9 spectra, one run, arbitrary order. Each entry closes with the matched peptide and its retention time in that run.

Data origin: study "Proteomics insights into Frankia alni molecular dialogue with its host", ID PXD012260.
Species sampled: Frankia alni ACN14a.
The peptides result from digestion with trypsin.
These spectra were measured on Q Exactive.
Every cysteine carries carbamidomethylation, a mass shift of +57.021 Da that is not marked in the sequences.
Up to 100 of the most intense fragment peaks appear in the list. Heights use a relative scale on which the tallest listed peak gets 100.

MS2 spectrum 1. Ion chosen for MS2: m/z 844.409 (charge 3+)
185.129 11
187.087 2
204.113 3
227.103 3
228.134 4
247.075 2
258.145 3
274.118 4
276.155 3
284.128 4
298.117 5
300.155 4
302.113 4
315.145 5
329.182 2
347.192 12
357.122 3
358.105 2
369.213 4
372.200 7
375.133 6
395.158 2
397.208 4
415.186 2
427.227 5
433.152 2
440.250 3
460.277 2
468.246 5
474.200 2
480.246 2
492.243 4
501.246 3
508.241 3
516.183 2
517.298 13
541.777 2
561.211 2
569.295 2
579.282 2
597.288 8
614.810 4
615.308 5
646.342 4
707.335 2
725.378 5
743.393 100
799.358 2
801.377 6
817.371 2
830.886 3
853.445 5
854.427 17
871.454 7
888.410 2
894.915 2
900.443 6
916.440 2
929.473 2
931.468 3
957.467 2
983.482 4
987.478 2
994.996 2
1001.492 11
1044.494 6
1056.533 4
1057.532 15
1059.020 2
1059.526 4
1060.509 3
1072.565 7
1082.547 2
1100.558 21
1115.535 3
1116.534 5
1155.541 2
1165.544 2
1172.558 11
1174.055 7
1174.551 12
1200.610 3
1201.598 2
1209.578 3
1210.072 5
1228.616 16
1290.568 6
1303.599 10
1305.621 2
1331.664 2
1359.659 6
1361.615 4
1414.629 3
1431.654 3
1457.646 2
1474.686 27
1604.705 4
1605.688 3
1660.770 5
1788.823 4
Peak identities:
276.155  y2 +EK
347.192  y3 +A
460.277  y4 +L
517.298  y5 +G
646.342  y6 +E
743.393  y7 +P
372.200  y7 2+
871.454  y8 +Q
1057.532  y9 +W
1172.558  y10 +D
1303.599  y11 +M
1431.654  y12 +Q
1059.020  y18 2+
1116.534  y19 2+ +D
1174.055  y20 2+ +D
185.129  b2 +LA
300.155  b3 +D
415.186  b4 +D
801.377  b7 +ETR
900.443  b8 +V
1001.492  b9 +T
501.246  b9 2+
1100.558  b10 +V
1228.616  b11 +Q
614.810  b11 2+
1359.659  b12 +M
1474.686  b13 +D
1660.770  b14 +W
830.886  b14 2+
1788.823  b15 +Q
894.915  b15 2+
258.145  y2-H2O
329.182  y3-H2O
725.378  y7-H2O
853.445  y8-H2O
854.427  y8-NH3
427.227  y8-H2O 2+
1155.541  y10-NH3
1414.629  y12-NH3
1165.544  y20-NH3 2+
983.482  b9-H2O
492.243  b9-H2O 2+
1082.547  b10-H2O
541.777  b10-H2O 2+
1457.646  b13-NH3
1072.565  a10
1331.664  a12
227.103  int PE
228.134  int VQ
247.075  int MD
274.118  int DW-CO
302.113  int DW
315.145  int WQ
375.133  int QMD
397.208  int PEGL
433.152  int MDW
468.246  int PEGLA
474.200  int VQMD
561.211  int QMDW
597.288  int PEGLAE
615.308  b11 2+ isotope
1059.526  y18 2+ isotope
1174.551  y20 2+ isotope
Rank 1: LADDETRVTVQMDWQPEGLAEK
Probability: 99%
Other possibilities: -
RT (min): 50.2

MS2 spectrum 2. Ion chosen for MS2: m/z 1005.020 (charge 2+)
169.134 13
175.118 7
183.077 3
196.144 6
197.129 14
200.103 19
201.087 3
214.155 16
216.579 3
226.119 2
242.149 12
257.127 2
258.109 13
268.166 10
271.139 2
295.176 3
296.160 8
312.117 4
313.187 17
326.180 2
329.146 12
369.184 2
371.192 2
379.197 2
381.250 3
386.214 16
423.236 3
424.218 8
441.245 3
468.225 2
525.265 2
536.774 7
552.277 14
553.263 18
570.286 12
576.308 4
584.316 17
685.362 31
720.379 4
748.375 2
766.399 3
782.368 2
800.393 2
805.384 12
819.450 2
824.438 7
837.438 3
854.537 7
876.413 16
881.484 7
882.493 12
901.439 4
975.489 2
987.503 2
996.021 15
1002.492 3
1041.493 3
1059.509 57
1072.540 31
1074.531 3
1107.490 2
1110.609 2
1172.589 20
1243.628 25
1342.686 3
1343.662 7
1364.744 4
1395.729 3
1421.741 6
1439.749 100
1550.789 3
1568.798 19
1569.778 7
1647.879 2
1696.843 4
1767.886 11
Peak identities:
175.118  y1 +R
386.214  y4 +PGG
584.316  y6 +PT
685.362  y7 +T
800.393  y8 +D
901.439  y9 +T
1002.492  y10 +T
1059.509  y11 +G
1172.589  y12 +I
1243.628  y13 +A
1342.686  y14 +V
1439.749  y15 +P
720.379  y15 2+
1568.798  y16 +E
1696.843  y17 +Q
1767.886  y18 +A
242.149  b2 +QI
313.187  b3 +A
441.245  b4 +Q
570.286  b5 +E
766.399  b7 +PV
837.438  b8 +A
369.184  y4-NH3
782.368  y8-H2O
1041.493  y11-H2O
1421.741  y15-H2O
1550.789  y16-H2O
295.176  b3-H2O
296.160  b3-NH3
423.236  b4-H2O
424.218  b4-NH3
552.277  b5-H2O
553.263  b5-NH3
214.155  a2
996.021  parent-H2O 2+
169.134  int PV-CO
197.129  int PV
200.103  int AQ
258.109  int QE
268.166  int PVA
329.146  int AQE
381.250  int PVAI
Rank 1: QIAQEPVAIGTTDTPTPGGR
Probability: 99%
Other possibilities: -
RT (min): 39.3

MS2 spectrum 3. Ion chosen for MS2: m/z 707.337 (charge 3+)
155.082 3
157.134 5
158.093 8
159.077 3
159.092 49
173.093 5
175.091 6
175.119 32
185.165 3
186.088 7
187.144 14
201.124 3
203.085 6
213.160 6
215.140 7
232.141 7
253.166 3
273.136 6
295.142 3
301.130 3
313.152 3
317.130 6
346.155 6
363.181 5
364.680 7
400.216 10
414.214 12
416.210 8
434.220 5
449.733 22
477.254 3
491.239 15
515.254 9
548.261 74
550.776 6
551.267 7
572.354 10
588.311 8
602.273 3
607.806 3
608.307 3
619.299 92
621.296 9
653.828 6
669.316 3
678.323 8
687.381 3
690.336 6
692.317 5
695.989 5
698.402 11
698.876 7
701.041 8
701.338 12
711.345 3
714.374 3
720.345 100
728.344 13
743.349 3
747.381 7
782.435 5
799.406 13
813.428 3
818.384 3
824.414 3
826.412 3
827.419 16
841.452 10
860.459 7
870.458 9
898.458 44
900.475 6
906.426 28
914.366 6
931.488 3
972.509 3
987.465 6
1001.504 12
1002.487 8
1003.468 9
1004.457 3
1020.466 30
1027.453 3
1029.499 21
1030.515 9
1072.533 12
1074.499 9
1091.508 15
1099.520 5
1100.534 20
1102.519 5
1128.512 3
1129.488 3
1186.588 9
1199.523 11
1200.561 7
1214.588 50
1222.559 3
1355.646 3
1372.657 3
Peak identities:
175.119  y1 +R
232.141  y2 +G
363.181  y3 +M
434.220  y4 +A
491.239  y5 +G
548.261  y6 +G
619.299  y7 +A
720.345  y8 +T
906.426  y9 +W
1020.466  y10 +N
1091.508  y11 +A
1222.559  y12 +M
416.210  b3 +VCR
728.344  b7
364.680  b7 2+
827.419  b8 +V
414.214  b8 2+
898.458  b9 +A
449.733  b9 2+
1029.499  b10 +M
515.254  b10 2+
1100.534  b11 +A
550.776  b11 2+
1214.588  b12 +N
158.093  y1-NH3
346.155  y3-NH3
602.273  y7-NH3
692.317  b13-NH3 2+
870.458  a9
1001.504  a10
1072.533  a11
1186.588  a12
701.338  parent-H2O 3+
155.082  int PG
159.077  int GT
173.093  int TA
175.091  int AM-CO
186.088  int AN
201.124  int TV
203.085  int AM
273.136  int NW-CO
301.130  int NW
313.152  int PGGT
317.130  int MAN
159.092  immonium W
Rank 1: VCRPGGTVAMANWTAGGAMGR
Probability: 99%
Other possibilities: -
RT (min): 39.3

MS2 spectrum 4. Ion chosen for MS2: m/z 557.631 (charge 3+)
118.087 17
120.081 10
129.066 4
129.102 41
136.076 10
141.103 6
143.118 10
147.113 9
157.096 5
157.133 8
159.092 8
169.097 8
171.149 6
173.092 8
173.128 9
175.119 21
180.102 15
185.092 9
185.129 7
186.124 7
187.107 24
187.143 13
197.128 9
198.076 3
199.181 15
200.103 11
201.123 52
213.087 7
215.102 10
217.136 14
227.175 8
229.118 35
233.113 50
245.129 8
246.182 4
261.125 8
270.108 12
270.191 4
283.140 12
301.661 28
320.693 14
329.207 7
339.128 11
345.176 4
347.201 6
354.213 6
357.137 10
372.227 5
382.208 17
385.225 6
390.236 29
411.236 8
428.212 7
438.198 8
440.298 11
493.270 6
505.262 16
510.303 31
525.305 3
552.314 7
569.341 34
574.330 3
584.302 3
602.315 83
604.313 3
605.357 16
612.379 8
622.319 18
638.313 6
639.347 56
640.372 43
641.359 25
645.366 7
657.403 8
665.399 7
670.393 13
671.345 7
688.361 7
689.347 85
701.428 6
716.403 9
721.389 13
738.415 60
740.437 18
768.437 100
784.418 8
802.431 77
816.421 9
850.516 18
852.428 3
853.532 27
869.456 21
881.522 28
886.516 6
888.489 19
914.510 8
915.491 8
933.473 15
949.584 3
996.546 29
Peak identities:
147.113  y1 +K
246.182  y2 +V
390.236  y4 +GS
505.262  y5 +D
602.315  y6 +P
301.661  y6 2+
689.347  y7 +S
345.176  y7 2+
802.431  y8 +L
933.473  y9 +M
229.118  b2 +DI
525.305  b5 +KPA
639.347  b6 +N
738.415  b7 +V
869.456  b8 +M
129.102  y1-H2O
372.227  y4-H2O
187.107  y4-NH3 2+
584.302  y6-H2O
784.418  y8-H2O
622.319  b6-NH3
721.389  b7-NH3
852.428  b8-NH3
201.123  a2
270.108  int PDG
283.140  int PAN
382.208  int PANV
411.236  int KPAN
Rank 1: DIKPANVMLSPDGSVK
Probability: 99%
Other possibilities: -
Looks chimeric with: LITAAAALSAGR (2+), giving y1 175.119, b2 227.175, y6 574.330, y7 645.366, y8 716.403, y10 888.489
RT (min): 40.3

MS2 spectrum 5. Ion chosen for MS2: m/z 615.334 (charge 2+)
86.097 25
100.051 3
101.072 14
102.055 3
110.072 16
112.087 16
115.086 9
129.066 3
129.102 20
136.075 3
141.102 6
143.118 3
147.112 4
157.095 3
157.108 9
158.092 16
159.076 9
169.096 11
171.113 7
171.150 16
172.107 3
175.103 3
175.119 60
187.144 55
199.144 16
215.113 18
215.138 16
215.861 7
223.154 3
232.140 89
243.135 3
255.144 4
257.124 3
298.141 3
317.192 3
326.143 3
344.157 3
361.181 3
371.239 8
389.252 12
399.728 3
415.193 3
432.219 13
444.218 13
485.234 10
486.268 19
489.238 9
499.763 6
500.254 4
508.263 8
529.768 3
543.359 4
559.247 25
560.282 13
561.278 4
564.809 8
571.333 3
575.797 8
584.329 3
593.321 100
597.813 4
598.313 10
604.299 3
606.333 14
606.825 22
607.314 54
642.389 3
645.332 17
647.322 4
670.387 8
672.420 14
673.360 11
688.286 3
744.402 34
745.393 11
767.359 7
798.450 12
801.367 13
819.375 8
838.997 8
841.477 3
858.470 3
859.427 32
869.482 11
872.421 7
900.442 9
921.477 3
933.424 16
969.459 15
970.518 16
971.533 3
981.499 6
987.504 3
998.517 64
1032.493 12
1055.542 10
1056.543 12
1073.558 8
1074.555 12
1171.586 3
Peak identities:
175.119  y1 +R
232.140  y2 +G
361.181  y3 +E
432.219  y4 +A
560.282  y5 +Q
673.360  y6 +L
744.402  y7 +A
859.427  y8 +D
508.263  y9 2+ +R
564.809  y10 2+ +L
215.138  b2 +TL
371.239  b3 +R
486.268  b4 +D
670.387  b6 +AL
798.450  b7 +Q
399.728  b7 2+
869.482  b8 +A
998.517  b9 +E
499.763  b9 2+
1055.542  b10 +G
157.108  y1-H2O
158.092  y1-NH3
215.113  y2-NH3
344.157  y3-NH3
415.193  y4-NH3
981.499  b9-NH3
187.144  a2
642.389  a6
606.333  parent-H2O 2+
606.825  parent-NH3 2+
86.097  immonium L/I
101.072  immonium Q
102.055  immonium E
112.087  immonium R-NH3
1056.543  b10 isotope
Rank 1: TLRDALQAEGR
Probability: 99%
Other possibilities: -
Looks chimeric with: RSEADELVVGR (2+), giving b4 444.218, y5 543.359, b5 559.247, b6 688.286, b7 801.367, y8 858.470, b8 900.442, y9 987.504
RT (min): 25.1

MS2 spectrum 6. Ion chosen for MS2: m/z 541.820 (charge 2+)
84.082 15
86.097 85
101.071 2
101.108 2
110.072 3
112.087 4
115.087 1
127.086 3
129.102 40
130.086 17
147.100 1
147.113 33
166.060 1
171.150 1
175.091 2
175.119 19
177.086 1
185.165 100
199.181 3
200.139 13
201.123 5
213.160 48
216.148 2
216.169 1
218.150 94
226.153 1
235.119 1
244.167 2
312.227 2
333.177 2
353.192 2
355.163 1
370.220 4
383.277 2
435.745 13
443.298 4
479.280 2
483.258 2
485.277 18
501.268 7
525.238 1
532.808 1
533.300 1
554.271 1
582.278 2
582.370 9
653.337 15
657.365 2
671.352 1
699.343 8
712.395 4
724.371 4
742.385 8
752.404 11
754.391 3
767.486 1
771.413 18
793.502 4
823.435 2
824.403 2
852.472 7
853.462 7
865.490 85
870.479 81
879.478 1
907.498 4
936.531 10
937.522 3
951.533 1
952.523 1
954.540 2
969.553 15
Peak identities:
147.113  y1 +K
218.150  y2 +A
333.177  y3 +D
501.268  y5 +PA
657.365  y6 +R
771.413  y7 +N
870.479  y8 +V
435.745  y8 2+
969.553  y9 +V
485.277  y9 2+
213.160  b2 +IV
312.227  b3 +V
582.370  b5 +NR
865.490  b8 +PAD
936.531  b9 +A
129.102  y1-H2O
130.086  y1-NH3
200.139  y2-H2O
201.123  y2-NH3
483.258  y5-H2O
754.391  y7-NH3
852.472  y8-H2O
951.533  y9-H2O
952.523  y9-NH3
185.165  a2
355.163  int PADA
370.220  int VNR
84.082  immonium K-NH3
86.097  immonium L/I
101.108  immonium K
112.087  immonium R-NH3
Rank 1: IVVNRPADAK
Probability: 99%
Other possibilities: -
RT (min): 14.5

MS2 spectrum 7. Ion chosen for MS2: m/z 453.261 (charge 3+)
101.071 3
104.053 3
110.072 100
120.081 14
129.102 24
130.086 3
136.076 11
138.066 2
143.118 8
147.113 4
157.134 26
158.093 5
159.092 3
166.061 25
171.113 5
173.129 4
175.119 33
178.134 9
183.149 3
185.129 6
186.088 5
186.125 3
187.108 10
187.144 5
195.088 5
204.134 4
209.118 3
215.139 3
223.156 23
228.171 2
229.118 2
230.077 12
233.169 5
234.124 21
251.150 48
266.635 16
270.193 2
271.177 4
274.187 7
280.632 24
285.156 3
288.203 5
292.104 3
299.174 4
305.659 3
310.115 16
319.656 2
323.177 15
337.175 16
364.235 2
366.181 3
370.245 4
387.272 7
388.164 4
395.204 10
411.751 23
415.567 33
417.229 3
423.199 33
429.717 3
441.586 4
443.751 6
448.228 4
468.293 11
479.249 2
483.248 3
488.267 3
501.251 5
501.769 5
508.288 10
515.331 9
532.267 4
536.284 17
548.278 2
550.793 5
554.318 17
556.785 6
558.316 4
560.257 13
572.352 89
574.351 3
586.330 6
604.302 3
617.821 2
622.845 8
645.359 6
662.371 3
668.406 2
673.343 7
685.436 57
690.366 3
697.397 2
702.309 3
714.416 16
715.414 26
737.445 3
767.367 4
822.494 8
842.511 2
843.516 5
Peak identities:
175.119  y1 +R
288.203  y2 +L
387.272  y3 +V
515.331  y4 +Q
572.352  y5 +G
685.436  y6 +L
822.494  y7 +H
411.751  y7 2+
468.293  y8 2+ +L
554.318  y10 2+ +GD
622.845  y11 2+ +H
415.567  y11 3+
251.150  b2 +LH
423.199  b4 +GD
536.284  b5 +L
673.343  b6 +H
337.175  b6 2+
158.093  y1-NH3
270.193  y2-H2O
271.177  y2-NH3
370.245  y3-NH3
668.406  y6-NH3
223.156  a2
395.204  a4
508.288  a5
143.118  int LG-CO
171.113  int LG
186.088  int GQ
195.088  int HG
229.118  int DL
285.156  int GQV
299.174  int LGQ
310.115  int HGD
364.235  int LHL
101.071  immonium Q
110.072  immonium H
Rank 1: LHGDLHLGQVLR
Probability: 99%
Other possibilities: -
RT (min): 32.6

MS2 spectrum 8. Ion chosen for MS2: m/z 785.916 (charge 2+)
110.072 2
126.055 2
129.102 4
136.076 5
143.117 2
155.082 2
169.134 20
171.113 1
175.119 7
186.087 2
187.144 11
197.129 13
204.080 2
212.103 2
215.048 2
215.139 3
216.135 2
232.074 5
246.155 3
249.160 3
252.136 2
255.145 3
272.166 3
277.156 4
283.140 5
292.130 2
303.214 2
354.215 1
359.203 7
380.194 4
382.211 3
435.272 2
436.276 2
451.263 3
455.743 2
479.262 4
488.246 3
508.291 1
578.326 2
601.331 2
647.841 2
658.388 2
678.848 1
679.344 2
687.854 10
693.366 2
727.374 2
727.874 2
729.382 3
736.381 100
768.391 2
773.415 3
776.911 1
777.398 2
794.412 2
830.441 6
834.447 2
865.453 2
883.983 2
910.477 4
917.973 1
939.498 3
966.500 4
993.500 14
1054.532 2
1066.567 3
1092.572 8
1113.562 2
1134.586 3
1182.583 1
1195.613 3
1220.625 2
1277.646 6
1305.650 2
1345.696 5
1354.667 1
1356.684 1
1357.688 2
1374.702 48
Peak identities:
175.119  y1 +R
359.203  y3 +SP
488.246  y4 +E
601.331  y5 +I
729.382  y6 +Q
830.441  y7 +T
993.500  y8 +Y
1092.572  y9 +V
1220.625  y10 +Q
1277.646  y11 +G
1374.702  y12 +P
687.854  y12 2+
736.381  y13 2+ +P
197.129  b2 +VP
479.262  b5 +PGQ
578.326  b6 +V
255.145  y2-NH3
1356.684  y12-H2O
678.848  y12-H2O 2+
679.344  y12-NH3 2+
727.374  y13-H2O 2+
727.874  y13-NH3 2+
169.134  a2
776.911  parent-H2O 2+
777.398  parent-NH3 2+
155.082  int PG
186.087  int GQ
252.136  int PPG
283.140  int PGQ
380.194  int PPGQ
382.211  int PGQV
136.076  immonium Y
1357.688  y12-H2O isotope
Rank 1: VPPGQVYTQIESPR
Probability: 99%
Other possibilities: -
Looks chimeric with: ACYQSWSKPNPATATNAGYLR (3+), giving b2 232.074, y3 451.263, y4 508.291, y6 693.366, y7 794.412, y8 865.453, y9 966.500, y11 1134.586
RT (min): 36.7

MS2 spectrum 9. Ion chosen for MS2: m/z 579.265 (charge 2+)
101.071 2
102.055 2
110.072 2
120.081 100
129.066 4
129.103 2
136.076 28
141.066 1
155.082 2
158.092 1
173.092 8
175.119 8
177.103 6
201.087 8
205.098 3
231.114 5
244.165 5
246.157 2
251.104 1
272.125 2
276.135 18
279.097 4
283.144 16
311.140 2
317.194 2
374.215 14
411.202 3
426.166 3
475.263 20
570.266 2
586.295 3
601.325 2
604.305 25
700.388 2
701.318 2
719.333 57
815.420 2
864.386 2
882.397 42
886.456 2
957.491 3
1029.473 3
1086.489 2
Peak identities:
175.119  y1 +R
246.157  y2 +A
317.194  y3 +A
374.215  y4 +G
475.263  y5 +T
604.305  y6 +E
719.333  y7 +D
882.397  y8 +Y
1029.473  y9 +F
1086.489  y10 +G
129.066  b2 +AG
276.135  b3 +F
158.092  y1-NH3
586.295  y6-H2O
701.318  y7-H2O
864.386  y8-H2O
101.071  a2
570.266  parent-H2O 2+
177.103  int GF-CO
205.098  int GF
251.104  int YD-CO
279.097  int YD
283.144  int FY-CO
311.140  int FY
426.166  int FYD
102.055  immonium E
120.081  immonium F
136.076  immonium Y
Rank 1: AGFYDETGAAR
Probability: 99%
Other possibilities: -
RT (min): 28.6